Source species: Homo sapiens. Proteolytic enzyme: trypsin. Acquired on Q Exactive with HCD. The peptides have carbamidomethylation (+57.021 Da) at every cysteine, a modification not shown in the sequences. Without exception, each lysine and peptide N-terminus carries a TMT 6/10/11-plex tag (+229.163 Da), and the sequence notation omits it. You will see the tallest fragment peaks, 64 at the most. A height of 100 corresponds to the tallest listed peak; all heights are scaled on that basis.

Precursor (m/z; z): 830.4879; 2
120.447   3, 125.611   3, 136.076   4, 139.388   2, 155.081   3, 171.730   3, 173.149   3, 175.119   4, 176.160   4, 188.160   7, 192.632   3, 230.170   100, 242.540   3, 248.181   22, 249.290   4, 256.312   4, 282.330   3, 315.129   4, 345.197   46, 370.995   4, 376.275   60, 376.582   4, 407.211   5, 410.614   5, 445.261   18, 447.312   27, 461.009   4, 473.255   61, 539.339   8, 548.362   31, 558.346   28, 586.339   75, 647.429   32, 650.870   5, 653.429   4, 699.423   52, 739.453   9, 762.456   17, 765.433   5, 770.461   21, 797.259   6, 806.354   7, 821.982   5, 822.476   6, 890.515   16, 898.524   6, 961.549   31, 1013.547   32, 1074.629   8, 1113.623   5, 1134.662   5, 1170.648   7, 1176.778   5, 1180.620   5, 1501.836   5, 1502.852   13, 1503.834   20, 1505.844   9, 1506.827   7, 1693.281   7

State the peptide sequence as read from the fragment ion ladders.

Precursor m/z 830.4879, charge 2+, neutral mass 1658.961 Da.

In the y series, reading runs from the C-terminus and begins at water plus a proton (19.018):
y1 376.275: +357.257 = K(+229.16)
y2 447.312: +71.037 = A
y3 548.362: +101.050 = T
y4 647.429: +99.067 = V
y5 762.456: +115.027 = D
y6 890.515: +128.059 = Q
y7 961.549: +71.034 = A
y8 1074.629: +113.080 = L/I
The whole peptide (MH+) lies 585.34 above the last y ion, matching a gap (residues unknown)

b ladder as read from the N-terminus, with a proton (1.007) as the base:
b1 345.197: +344.190 = D with the terminal +229.16
b2 473.255: +128.058 = Q
b3 586.339: +113.084 = L/I
b4 699.423: +113.084 = L/I
b5 770.461: +71.038 = A
b6 898.524: +128.063 = Q
b7 1013.547: +115.023 = D

The spectrum is assigned to DQLIAQDVTAK, calculated mass 1658.961 Da. The mass differences alone cannot distinguish L from I.

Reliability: firm, 99%
Labelled peaks:
ion	m/z
whole tag	230.170
b3	586.339
b2	473.255
y1	376.275
b4	699.423
b1	345.197
b7	1013.547
y4	647.429
y3	548.362
y7	961.549
a3	558.346
y2	447.312
b5	770.461
a2	445.261
y5	762.456
y6	890.515
y8	1074.629
b6	898.524
internal-AQD	315.129